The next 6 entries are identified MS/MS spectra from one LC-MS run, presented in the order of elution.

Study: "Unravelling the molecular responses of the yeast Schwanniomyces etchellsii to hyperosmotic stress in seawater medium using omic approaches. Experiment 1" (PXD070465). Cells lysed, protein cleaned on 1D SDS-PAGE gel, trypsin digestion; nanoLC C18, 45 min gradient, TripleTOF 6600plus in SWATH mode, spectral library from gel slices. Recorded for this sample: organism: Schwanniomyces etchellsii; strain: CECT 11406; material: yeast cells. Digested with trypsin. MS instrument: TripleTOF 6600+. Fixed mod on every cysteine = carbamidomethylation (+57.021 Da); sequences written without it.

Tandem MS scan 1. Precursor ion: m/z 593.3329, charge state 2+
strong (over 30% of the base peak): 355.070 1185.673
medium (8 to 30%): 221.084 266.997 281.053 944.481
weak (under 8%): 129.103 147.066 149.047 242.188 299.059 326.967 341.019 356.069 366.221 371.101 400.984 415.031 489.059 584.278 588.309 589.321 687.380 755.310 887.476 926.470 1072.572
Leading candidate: LKGAEVGDQLR
Probability correct: 0.90
PTMs: none | Precursor mass error: -0.1 ppm
Explained peaks:
  242.188 b(2)
  588.309 y(5)
  687.380 y(6)
  887.476 y(8)
  926.470 y(9)-H2O
  944.481 y(9)
  1072.572 y(10)

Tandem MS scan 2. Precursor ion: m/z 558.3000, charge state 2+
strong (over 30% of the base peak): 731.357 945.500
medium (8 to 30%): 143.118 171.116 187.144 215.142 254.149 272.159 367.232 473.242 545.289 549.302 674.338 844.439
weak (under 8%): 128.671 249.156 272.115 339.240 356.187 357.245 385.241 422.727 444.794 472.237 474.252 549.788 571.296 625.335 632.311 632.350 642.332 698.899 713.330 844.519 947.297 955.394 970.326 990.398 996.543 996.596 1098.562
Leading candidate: GITIGEAPTEK
Probability correct: 0.99
PTMs: none | Precursor mass error: -1.4 ppm
Explained peaks:
  143.118 a(2)
  171.116 b(2)
  254.149 b(3)-H2O
  272.159 b(3)
  367.232 b(4)-H2O
  385.241 b(4)
  422.727 y(8)++
  473.242 y(9)++
  474.252 y(4)
  545.289 y(5)
  549.302 precursor-H2O++
  549.788 precursor-NH3++
  674.338 y(6)
  731.357 y(7)
  844.439 y(8)
  945.500 y(9)

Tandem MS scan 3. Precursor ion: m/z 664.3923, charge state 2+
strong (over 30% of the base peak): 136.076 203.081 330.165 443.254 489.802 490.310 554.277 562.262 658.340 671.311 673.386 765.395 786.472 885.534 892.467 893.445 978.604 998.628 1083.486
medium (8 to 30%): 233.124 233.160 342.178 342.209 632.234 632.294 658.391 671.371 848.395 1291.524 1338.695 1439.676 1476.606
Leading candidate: SLELVLPLQSTK
Probability correct: 0.90
PTMs: none | Precursor mass error: -4.4 ppm
Explained peaks:
  330.165 b(3)
  443.254 b(4)
  673.386 y(6)
  786.472 y(7)
  885.534 y(8)
  998.628 y(9)

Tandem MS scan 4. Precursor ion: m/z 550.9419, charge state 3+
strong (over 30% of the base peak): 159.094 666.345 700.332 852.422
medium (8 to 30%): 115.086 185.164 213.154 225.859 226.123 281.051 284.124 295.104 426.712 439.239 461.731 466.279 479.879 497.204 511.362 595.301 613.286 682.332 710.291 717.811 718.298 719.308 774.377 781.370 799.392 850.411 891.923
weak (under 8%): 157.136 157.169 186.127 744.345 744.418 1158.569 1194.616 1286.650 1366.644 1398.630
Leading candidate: AAGASVENVWAETFAK
Probability correct: 0.90
PTMs: none | Precursor mass error: -0.6 ppm
Explained peaks:
  115.086 a(2)
  159.094 immonium W
  426.712 y(7)++
  439.239 b(6)-H2O
  595.301 y(5)
  666.345 y(6)
  682.332 y(12)-NH3++
  700.332 b(8)
  781.370 b(9)-H2O
  799.392 b(9)
  852.422 y(7)

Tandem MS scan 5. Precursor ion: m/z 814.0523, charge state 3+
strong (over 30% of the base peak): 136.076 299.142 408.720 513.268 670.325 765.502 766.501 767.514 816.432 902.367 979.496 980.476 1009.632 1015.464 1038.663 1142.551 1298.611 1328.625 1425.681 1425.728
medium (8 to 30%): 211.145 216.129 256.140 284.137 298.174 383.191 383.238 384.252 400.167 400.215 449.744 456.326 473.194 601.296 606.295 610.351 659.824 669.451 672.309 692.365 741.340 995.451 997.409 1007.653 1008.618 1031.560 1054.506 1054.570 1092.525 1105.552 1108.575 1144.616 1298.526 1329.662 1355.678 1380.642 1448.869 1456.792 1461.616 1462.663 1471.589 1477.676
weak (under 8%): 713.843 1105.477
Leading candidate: DLADKDDEIPWYYPLSGEWK
Probability correct: 0.90
PTMs: none | Precursor mass error: +3.3 ppm
Explained peaks:
  136.076 immonium Y
  408.720 y(7)++
  473.194 DDEI internal
  606.295 y(5)
  670.325 PLSGEW internal
  816.432 y(7)
  902.367 b(8)
  979.496 y(8)
  1015.464 b(9)
  1054.506 b(18)++
  1142.551 y(9)
  1298.611 b(11)
  1328.625 y(10)
  1425.681 y(11)

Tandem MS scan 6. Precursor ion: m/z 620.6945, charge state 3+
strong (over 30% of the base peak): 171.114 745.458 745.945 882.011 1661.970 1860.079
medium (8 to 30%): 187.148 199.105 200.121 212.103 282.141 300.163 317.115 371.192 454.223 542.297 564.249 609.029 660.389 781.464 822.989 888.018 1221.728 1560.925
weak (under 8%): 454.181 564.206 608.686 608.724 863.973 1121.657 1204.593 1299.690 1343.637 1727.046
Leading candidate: PTTAGLVVSTFLGLTARR
Probability correct: 0.90
PTMs: none | Precursor mass error: -0.7 ppm
Explained peaks:
  171.114 a(2)
  199.105 b(2)
  282.141 b(3)-H2O
  371.192 b(4)
  660.389 y(12)++
  745.458 y(14)++
  822.989 y(16)-NH3++
  882.011 y(17)++
  1121.657 y(10)
  1560.925 y(15)
  1661.970 y(16)
  1860.079 precursor